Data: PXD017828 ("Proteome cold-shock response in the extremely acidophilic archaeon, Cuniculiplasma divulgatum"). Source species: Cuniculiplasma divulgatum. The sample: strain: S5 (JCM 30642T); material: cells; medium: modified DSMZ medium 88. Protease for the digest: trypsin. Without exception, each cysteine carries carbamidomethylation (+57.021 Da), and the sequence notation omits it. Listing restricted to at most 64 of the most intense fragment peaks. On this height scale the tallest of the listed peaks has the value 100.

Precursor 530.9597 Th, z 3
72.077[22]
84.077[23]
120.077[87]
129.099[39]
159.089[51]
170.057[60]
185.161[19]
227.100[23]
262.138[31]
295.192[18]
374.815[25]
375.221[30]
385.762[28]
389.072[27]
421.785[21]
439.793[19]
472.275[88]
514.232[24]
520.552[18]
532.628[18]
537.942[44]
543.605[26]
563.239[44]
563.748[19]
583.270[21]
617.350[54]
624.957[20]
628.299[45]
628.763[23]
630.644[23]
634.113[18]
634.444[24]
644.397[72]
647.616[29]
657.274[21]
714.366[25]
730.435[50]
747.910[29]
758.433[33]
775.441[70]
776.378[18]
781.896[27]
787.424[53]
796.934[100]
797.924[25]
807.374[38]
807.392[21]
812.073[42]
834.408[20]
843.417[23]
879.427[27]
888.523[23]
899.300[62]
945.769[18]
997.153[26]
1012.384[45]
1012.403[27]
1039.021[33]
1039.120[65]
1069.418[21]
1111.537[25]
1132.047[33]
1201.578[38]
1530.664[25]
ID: EIKDDLFLDLLEK (0.90)
PTMs: none
Theoretical neutral mass: 1589.8552 Da
Mass error: +1.3 ppm
Intensity explained: 8%
Backbone bonds with an ion: 3 of 12
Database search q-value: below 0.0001
Precursor neutral mass: 1589.857 Da
Order not shown by the fragments: E1-L6, D9-K13
Assigned peaks: 617.35 is y5; 730.44 is y6; 714.37 is b6; 843.42 is b7-H2O; 583.27 is b5-H2O